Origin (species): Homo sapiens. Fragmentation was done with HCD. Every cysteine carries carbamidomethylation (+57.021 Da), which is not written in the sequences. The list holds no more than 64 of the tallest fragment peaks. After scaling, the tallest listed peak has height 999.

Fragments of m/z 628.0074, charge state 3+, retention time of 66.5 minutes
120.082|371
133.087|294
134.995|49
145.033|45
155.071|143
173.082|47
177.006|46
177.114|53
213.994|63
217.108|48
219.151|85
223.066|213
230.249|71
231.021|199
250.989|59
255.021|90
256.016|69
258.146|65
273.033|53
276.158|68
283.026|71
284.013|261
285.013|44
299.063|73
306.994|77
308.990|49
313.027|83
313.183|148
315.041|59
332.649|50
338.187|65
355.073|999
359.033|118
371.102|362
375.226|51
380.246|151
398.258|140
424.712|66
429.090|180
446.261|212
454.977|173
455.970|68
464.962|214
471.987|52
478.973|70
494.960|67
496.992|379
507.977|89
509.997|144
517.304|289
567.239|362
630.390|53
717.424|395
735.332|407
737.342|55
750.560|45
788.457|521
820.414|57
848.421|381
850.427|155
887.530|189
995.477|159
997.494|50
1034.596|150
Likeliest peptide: [Acetyl]-VHCQPAIFVASLAAVEK [99%]
PTMs: acetylation on the N-terminus
Elemental formula: C85H136N22O24S
Calculated monoisotopic mass: 1880.9819 Da
Protein match: Malonyl-CoA-acyl carrier protein transacylase, mitochondrial (MCAT, Q8IVS2)
Precursor neutral mass: 1881.000 Da
Order taken from the database: V1-Q4, E16-K17
Peak identities:
120.082 → immonium F
258.146 → y2-H2O
276.158 → y2
332.649 → b5++
375.226 → y3
424.712 → b7++
446.261 → y4
517.304 → y5
567.239 → b4
630.390 → y6
717.424 → y7
735.332 → b6
788.457 → y8
848.421 → b7
887.530 → y9
995.477 → b8
1034.596 → y10